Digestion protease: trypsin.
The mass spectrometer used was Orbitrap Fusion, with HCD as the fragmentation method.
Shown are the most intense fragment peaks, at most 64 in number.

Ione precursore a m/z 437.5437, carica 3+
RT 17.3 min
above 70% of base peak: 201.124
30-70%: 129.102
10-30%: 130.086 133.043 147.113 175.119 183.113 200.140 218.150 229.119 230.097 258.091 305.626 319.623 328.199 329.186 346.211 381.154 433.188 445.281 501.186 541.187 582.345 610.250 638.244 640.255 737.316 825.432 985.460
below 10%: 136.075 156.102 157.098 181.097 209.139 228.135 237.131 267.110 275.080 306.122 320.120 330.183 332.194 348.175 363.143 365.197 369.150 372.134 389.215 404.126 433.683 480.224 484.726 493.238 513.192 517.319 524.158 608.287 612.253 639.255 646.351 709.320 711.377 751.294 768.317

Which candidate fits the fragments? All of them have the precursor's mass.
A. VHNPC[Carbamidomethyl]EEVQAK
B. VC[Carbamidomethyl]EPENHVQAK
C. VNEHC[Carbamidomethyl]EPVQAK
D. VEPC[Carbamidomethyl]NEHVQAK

Answer D: VEPC[Carbamidomethyl]NEHVQAK.

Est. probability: 0.99
Marked peaks: 147.113 [y1]; 218.150 [y2]; 346.211 [y3]; 445.281 [y4]; 582.345 [y5]; 711.377 [y6]; 825.432 [y7]; 985.460 [y8]; 493.238 [y8++]; 229.119 [b2]; 433.683 [b7++]; 129.102 [y1-H2O]; 130.086 [y1-NH3]; 200.140 [y2-H2O]; 328.199 [y3-H2O]; 329.186 [y3-NH3]; 484.726 [y8-NH3++]; 201.124 [a2]; 363.143 [int(NEH-H2O)]; 365.197 [int(HVQ)]; 372.134 [int(PC[Carbamidomethyl]N)]; 381.154 [int(NEH)]; 404.126 [int(C[Carbamidomethyl]NE)]; 480.224 [int(NEHV)]; 541.187 [int(C[Carbamidomethyl]NEH)]; 638.244 [int(PC[Carbamidomethyl]NEH)]; 133.043 [immonium C(cam)]